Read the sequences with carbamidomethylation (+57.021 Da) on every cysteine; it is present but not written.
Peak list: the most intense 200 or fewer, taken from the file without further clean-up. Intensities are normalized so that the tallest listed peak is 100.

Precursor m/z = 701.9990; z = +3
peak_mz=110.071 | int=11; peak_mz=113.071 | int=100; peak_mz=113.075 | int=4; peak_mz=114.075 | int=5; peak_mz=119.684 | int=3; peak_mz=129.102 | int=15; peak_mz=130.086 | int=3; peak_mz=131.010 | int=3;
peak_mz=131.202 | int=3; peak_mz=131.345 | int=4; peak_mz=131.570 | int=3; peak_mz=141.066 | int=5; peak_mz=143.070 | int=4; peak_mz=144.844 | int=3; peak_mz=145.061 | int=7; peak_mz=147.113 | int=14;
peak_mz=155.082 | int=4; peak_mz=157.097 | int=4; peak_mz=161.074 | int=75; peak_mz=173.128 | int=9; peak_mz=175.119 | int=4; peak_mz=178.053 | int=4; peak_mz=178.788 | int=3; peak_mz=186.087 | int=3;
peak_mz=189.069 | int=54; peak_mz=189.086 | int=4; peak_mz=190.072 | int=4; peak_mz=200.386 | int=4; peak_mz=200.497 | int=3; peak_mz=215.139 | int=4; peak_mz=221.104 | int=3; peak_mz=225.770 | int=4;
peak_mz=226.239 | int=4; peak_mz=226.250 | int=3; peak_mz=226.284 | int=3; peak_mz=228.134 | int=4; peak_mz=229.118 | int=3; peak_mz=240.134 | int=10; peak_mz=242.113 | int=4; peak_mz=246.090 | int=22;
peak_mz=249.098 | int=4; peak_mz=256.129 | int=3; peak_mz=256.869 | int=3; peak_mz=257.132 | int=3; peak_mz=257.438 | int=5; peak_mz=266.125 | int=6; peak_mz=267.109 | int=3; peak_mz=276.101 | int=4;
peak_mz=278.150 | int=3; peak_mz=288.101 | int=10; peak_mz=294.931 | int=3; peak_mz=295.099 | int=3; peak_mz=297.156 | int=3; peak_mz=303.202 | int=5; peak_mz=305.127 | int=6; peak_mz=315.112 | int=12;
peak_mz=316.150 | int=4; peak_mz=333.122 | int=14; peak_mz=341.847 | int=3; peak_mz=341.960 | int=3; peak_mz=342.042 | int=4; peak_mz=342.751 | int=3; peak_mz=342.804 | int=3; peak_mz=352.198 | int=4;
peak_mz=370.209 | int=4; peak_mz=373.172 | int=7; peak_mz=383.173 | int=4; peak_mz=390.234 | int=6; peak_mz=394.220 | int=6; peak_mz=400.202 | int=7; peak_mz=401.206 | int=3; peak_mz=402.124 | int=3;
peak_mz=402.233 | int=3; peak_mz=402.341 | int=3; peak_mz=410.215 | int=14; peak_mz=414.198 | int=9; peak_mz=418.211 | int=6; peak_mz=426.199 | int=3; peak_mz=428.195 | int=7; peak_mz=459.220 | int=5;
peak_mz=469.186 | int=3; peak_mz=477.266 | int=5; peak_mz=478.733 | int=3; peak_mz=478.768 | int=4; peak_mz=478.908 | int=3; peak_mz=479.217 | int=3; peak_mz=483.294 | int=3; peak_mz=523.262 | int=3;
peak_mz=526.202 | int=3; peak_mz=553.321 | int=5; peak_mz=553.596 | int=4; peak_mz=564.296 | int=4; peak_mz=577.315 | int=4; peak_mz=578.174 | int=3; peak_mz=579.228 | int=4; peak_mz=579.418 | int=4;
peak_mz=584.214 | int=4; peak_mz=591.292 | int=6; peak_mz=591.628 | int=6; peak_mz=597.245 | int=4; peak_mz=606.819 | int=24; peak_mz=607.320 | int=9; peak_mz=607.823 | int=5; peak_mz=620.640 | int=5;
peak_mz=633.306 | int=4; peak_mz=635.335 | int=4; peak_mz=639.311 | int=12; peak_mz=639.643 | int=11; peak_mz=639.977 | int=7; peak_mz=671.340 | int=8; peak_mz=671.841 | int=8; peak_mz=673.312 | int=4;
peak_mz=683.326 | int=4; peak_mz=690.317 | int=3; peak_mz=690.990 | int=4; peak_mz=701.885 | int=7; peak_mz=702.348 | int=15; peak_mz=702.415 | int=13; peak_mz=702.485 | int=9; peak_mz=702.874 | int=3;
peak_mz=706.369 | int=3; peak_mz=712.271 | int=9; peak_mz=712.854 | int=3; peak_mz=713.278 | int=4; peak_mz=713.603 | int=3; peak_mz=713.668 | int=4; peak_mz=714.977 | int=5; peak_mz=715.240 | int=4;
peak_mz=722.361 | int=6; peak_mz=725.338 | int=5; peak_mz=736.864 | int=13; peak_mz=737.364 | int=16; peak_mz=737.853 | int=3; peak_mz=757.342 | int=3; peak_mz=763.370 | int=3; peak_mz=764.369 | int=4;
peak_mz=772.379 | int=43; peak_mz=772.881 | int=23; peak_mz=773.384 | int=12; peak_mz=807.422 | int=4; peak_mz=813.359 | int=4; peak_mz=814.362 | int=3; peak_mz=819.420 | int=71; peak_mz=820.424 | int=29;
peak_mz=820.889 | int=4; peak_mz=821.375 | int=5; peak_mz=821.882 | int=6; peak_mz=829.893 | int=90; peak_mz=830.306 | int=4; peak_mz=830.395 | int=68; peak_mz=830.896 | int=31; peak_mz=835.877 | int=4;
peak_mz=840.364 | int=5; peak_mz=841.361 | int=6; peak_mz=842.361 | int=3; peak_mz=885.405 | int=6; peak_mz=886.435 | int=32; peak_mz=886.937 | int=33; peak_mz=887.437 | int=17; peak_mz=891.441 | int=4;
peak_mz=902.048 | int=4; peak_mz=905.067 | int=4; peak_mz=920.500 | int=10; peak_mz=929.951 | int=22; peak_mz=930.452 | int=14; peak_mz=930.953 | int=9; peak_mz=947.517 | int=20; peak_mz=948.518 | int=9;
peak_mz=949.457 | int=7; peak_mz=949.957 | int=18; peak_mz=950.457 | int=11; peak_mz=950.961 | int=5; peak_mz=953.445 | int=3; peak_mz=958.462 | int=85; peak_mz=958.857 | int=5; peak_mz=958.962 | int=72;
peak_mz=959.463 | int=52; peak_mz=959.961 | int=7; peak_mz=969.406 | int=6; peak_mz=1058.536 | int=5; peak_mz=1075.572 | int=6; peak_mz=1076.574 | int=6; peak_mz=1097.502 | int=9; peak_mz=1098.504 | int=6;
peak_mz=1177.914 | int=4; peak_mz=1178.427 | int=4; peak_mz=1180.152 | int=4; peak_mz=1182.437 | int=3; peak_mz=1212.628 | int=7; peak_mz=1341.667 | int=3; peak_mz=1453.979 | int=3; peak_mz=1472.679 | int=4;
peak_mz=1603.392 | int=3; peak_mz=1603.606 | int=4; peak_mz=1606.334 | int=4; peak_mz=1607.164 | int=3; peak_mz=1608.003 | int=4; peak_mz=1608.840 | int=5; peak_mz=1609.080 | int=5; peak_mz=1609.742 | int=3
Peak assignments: 147.113 [y1 +K], 303.202 [y3 +GV], 390.234 [y4 +S], 477.266 [y5 +S], 564.296 [y6 +S], 635.335 [y7 +A], 722.361 [y8 +S], 819.420 [y9 +P], 410.215 [y9++], 947.517 [y10 +K], 1075.572 [y11 +Q], 1212.628 [y12 +H], 606.819 [y12++], 1341.667 [y13 +E], 671.340 [y13++], 736.864 [y14++ +M], 772.379 [y15++ +A], 829.893 [y16++ +D], 886.435 [y17++ +I], 929.951 [y18++ +S], 958.462 [y19++ +G], 639.311 [y19+++], 189.069 [b2 +GM], 246.090 [b3 +G], 333.122 [b4 +S], 129.102 [y1-H2O], 130.086 [y1-NH3], 763.370 [y15-H2O++], 820.889 [y16-H2O++], 821.375 [y16-NH3++], 949.457 [y19-H2O++], 949.957 [y19-NH3++], 315.112 [b4-H2O], 428.195 [b5-H2O], 161.074 [a2], 305.127 [a4], 145.061 [GS internal], 157.097 [GV internal], 229.118 [ID internal], 249.098 [EH-H2O internal], 256.129 [PSA internal], 266.125 [HQ internal], 267.109 [EH internal], 276.101 [MGS internal], 316.150 [SID internal], 373.172 [GSID internal], 394.220 [HQK internal], 469.186 [AMEH internal], 523.262 [EHQK internal], 110.071 [Imm-H], 190.072 [b2 isotope], 607.320 [y12++ isotope], 607.823 [y12++ 2nd isotope], 639.643 [y19+++ isotope], 639.977 [y19+++ 2nd isotope], 671.841 [y13++ isotope], 737.364 [y14++ isotope], 772.881 [y15++ isotope], 773.384 [y15++ 2nd isotope], 820.424 [y9 isotope], 821.882 [y16-NH3++ isotope], 830.395 [y16++ isotope], 830.896 [y16++ 2nd isotope], 886.937 [y17++ isotope], 887.437 [y17++ 2nd isotope], 930.452 [y18++ isotope], 930.953 [y18++ 2nd isotope], 948.518 [y10 isotope], 950.457 [y19-NH3++ isotope], 950.961 [y19-NH3++ 2nd isotope], 958.962 [y19++ isotope], 959.463 [y19++ 2nd isotope], 959.961 [y19++ 3rd isotope], 1076.574 [y11 isotope]
Matches:
1. GMGSIDAMEHQKPSASSSGVK - 0.99
Modifications: none; Bond coverage: 18 of 20; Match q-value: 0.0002; Organism: Phaffia rhodozyma; Observed mass: 2102.975 Da; Order not fixed by the main ion series: G1-M2, G19-V20

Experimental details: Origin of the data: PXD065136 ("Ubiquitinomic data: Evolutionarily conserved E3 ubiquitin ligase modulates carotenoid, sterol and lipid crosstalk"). Material from Phaffia rhodozyma was analysed. Recorded for this sample: strain: CBS 6938; genotype: wild type; material: cells; time: 12 h culture; extract: K-ε-GG ubiquitin remnant peptide enrichment. Digestion enzyme: trypsin. Fragmentation by HCD; spectra measured on Q Exactive HF-X.